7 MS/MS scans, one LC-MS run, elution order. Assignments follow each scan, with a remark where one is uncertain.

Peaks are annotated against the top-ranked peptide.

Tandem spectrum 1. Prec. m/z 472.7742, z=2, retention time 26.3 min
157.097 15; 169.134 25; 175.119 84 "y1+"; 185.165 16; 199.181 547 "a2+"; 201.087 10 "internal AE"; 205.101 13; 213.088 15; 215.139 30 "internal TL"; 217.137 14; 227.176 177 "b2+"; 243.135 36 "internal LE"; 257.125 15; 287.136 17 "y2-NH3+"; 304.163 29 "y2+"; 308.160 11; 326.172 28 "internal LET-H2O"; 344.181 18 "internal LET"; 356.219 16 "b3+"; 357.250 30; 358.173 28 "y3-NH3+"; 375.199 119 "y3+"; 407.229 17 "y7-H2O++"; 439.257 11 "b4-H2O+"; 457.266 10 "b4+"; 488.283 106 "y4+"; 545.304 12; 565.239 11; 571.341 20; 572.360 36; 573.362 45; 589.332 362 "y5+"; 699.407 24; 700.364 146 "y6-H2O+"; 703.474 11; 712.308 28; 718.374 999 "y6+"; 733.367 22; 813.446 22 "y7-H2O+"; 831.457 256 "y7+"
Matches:
1. LLETLAER (0.99)
Error: +0.0 ppm; Share of listed intensity explained: 89%; Bonds covered: 7 of 7; From protein: Putative dihydroneopterin aldolase (folB, A0A0D8FUL9); Measured neutral mass: 943.534 Da

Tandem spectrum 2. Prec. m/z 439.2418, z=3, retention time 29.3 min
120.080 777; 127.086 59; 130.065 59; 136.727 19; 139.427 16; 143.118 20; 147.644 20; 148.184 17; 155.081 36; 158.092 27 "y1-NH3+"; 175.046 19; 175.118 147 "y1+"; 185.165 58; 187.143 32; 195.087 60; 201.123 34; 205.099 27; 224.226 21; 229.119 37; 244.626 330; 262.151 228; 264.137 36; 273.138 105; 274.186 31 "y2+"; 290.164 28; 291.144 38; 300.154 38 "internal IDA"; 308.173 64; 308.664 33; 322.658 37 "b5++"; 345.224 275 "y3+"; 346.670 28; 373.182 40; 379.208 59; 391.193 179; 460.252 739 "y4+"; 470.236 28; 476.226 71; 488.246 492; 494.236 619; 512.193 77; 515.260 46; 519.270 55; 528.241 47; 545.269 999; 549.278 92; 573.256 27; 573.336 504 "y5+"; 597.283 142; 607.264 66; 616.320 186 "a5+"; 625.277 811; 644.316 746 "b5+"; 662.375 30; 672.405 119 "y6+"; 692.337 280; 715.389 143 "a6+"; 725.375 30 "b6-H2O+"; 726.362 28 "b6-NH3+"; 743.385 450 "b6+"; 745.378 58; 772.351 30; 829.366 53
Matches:
1. ERTWAVIDAVR (0.99)
Error: -0.7 ppm; Share of listed intensity explained: 35%; Bonds covered: 6 of 10; From protein: L-glyceraldehyde 3-phosphate reductase (gpr4, A0A0D8FRD9); Measured neutral mass: 1314.704 Da

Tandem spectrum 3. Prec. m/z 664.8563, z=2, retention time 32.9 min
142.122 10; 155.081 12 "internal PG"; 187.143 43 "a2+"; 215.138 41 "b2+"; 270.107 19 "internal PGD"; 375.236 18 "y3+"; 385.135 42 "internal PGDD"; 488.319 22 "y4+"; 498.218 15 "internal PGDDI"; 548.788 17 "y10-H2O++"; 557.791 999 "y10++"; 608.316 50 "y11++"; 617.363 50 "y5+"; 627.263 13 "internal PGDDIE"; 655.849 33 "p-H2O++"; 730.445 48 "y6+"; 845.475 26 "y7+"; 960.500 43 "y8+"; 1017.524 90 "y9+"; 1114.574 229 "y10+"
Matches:
1. LTPGDDIELSIR (0.99)
Error: -0.2 ppm; Share of listed intensity explained: 99%; Bonds covered: 9 of 11; From protein: Holliday junction branch migration complex subunit RuvA (ruvA, A0A0D8FYU9); Measured neutral mass: 1327.698 Da

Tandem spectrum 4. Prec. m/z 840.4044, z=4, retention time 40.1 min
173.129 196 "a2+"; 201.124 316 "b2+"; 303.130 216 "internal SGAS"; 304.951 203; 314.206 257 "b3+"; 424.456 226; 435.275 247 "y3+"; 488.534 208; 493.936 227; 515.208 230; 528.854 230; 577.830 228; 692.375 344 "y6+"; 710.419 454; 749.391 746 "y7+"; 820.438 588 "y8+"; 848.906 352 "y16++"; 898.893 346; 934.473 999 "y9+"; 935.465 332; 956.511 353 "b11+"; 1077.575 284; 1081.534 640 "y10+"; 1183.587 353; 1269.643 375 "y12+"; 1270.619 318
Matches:
1. SLITSGASPAAVTTM[+15.9949]EEPQAMSTFNAGDAAFLR (0.85)
Error: +0.8 ppm; Share of listed intensity explained: 61%; Bonds covered: 11 of 32; From protein: Putative ABC transporter-binding protein (FEAC_27220, A0A0D8FQH5); Measured neutral mass: 3357.588 Da

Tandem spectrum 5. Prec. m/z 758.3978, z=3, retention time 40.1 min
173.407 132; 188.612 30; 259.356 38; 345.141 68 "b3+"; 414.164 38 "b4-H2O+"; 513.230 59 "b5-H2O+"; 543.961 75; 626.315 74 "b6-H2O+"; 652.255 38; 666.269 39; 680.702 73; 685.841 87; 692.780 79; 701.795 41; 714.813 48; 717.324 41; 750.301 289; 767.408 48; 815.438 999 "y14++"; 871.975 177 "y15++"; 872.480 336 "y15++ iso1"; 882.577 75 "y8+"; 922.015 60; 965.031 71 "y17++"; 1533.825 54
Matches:
1. TDQSVLPPDDWHPIALEVLK (0.60)
Measured neutral mass: 2272.172 Da

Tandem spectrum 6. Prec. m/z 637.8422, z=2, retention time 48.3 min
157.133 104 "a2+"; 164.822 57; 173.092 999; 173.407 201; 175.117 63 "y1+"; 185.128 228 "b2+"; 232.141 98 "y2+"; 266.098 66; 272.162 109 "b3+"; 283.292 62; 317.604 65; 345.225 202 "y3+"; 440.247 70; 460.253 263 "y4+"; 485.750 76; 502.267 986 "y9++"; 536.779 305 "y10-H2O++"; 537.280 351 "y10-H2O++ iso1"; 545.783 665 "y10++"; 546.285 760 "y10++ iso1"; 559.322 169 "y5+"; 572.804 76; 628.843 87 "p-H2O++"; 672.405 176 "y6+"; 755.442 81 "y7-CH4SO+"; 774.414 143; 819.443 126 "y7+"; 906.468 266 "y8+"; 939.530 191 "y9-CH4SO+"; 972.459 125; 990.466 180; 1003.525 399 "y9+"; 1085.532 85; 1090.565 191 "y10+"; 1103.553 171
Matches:
1. LASPSM[+15.9949]LVDIGR (0.99)
Error: -0.1 ppm; Share of listed intensity explained: 71%; Bonds covered: 10 of 11; From protein: Carbon monoxide dehydrogenase medium chain (cutM1, A0A0D8FX23); Measured neutral mass: 1273.670 Da

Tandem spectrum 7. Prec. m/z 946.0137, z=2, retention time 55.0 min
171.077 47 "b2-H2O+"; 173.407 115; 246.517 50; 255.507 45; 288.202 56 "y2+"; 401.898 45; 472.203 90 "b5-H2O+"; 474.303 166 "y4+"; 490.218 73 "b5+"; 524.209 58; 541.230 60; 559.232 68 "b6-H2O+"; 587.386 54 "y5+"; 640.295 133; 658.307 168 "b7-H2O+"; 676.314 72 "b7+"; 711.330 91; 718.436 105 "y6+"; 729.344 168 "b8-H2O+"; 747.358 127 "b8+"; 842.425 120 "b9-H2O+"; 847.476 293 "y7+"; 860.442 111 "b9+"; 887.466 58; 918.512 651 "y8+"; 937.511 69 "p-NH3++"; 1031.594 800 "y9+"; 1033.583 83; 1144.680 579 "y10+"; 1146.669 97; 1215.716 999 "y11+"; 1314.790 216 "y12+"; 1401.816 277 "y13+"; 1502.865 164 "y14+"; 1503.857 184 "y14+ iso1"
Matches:
1. STAETSVAIIAEMISVLR (0.99)
Error: -0.2 ppm; Share of listed intensity explained: 87%; Bonds covered: 12 of 17; From protein: XdhC Rossmann domain-containing protein (FEAC_01950, A0A0D8FY90); Measured neutral mass: 1890.013 Da

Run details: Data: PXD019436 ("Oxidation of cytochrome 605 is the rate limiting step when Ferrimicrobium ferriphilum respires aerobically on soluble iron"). Origin (species): Ferrimicrobium acidiphilum DSM 19497. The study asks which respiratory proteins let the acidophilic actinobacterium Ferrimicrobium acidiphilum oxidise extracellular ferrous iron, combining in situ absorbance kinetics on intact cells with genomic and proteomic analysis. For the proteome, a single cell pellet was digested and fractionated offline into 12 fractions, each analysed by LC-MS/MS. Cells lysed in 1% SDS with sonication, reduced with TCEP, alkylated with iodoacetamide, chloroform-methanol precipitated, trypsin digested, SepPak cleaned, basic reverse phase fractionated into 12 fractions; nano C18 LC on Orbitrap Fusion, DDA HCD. Experimental condition: strain: DSM 19497; material: cells. Proteolysis: trypsin. Fragmentation: HCD; instrument: Orbitrap Fusion.